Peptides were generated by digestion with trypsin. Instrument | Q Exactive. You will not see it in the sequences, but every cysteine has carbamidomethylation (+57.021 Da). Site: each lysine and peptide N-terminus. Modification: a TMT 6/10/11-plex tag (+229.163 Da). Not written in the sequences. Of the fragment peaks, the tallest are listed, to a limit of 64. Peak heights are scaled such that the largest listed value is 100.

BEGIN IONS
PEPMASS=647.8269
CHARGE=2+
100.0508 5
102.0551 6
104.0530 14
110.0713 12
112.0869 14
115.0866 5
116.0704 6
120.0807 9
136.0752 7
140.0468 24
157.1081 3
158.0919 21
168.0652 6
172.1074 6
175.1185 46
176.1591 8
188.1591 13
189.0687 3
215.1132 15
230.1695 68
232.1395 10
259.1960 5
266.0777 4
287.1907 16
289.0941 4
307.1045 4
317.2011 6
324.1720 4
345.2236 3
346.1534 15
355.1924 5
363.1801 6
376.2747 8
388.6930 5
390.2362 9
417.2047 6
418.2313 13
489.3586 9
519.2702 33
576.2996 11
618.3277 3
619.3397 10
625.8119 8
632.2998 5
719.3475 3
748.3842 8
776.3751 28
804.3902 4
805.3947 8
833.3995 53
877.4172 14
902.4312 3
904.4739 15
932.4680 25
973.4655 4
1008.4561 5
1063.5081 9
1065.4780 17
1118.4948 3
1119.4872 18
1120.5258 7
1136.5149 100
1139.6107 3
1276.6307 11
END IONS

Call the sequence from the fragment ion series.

With m/z 647.8269 and charge 2+, the precursor has a neutral mass of 1293.639 Da.

With water plus a proton (19.018) as the starting point, the y ladder from the C-terminus reads:
y1 175.1185: +156.1007 = R
y2 232.1395: +57.0210 = G
y3 363.1801: +131.0406 = M
y? 719.3475: +356.1674 = a gap, not read here
y? 877.4172: +158.0697 = a gap consistent with A + S, or G + T
y? 1008.4561: +131.0389 = M
Beyond the last y ion, up to the whole peptide (MH+): 286.19 = G with the terminal +229.16

Starting from a proton (1.007), the b series reads from the N-terminus:
b1 287.1907: +286.1834 = G with the terminal +229.16
b2 418.2313: +131.0406 = M
b4 576.2996: +158.0683 = a gap consistent with A + S, or G + T
b6 776.3751: +200.0755 = a gap consistent with A + E
b7 833.3995: +57.0244 = G
b8 932.4680: +99.0685 = V
b9 1063.5081: +131.0401 = M
b10 1120.5258: +57.0177 = G
MH+ - H2O - last b ion: 156.11 = R

The steps fix GM(158.0683 Da)(200.0755 Da)GVMGR, where a mass stands for residues that they leave open.

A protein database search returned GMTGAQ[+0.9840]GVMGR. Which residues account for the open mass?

Gap 158.0683 -> TG (158.069)
Gap 200.0755 -> AQ[+0.9840] (200.080)
The whole peptide comes to 1293.637 Da, against 1293.639 measured.

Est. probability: 0.98
Fragment annotation:
- 230.1695: intact tag
- 833.3995: b7
- 175.1185: y1
- 776.3751: b6
- 932.4680: b8
- 158.0919: y1-NH3
- 287.1907: b1
- 215.1132: y2-NH3
- 346.1534: y3-NH3
- 904.4739: a8
- 877.4172: y9
- 112.0869: R-NH3 immonium
- 104.0530: M immonium
- 418.2313: b2
- 576.2996: b4
- 232.1395: y2
- 390.2362: a2
- 1063.5081: b9
- 748.3842: a6
- 1120.5258: b10
- 363.1801: y3
- 1008.4561: y10
- 259.1960: a1
- 189.0687: internal MG
- 719.3475: y7
- 157.1081: y1-H2O